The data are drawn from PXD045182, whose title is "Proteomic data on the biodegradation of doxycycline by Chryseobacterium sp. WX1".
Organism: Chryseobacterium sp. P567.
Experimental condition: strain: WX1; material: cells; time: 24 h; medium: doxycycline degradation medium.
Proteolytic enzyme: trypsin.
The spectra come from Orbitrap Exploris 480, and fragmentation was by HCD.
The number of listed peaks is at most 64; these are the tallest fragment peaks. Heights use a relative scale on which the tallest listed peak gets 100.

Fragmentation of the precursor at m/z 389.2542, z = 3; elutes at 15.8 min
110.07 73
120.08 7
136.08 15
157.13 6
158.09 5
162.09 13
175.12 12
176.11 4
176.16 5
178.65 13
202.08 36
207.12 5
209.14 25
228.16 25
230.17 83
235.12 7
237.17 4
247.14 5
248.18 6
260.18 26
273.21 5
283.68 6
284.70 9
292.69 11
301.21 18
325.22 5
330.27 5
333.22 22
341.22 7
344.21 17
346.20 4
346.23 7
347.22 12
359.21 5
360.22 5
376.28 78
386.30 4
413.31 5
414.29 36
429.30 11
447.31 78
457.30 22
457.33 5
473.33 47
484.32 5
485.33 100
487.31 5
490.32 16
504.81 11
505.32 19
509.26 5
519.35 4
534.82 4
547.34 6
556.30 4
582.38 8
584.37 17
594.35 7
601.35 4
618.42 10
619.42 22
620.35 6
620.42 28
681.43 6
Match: [+229.1629]-AIAPHAK[+229.1629] - very strong, 98%
Modified residues: a TMT 6/10/11-plex tag on the N-terminus and a TMT 6/10/11-plex tag on K7; Cleavages seen: 6 of 6; Observed mass: 1164.741 Da
Fragment matches:
| m/z | ion |
|---|---|
| 110.07 | imm. H |
| 207.12 | int(PH-CO) |
| 230.17 | cleaved tag |
| 235.12 | int(PH) |
| 273.21 | a1+ |
| 292.69 | y3++ |
| 301.21 | b1+ |
| 341.22 | y4++ |
| 360.22 | b5++ |
| 376.28 | y1+ |
| 386.30 | a2+ |
| 414.29 | b2+ |
| 429.30 | y2-H2O+ |
| 447.31 | y2+ |
| 457.33 | a3+ |
| 485.33 | b3+ |
| 582.38 | b4+ |
| 584.37 | y3+ |
| 681.43 | y4+ |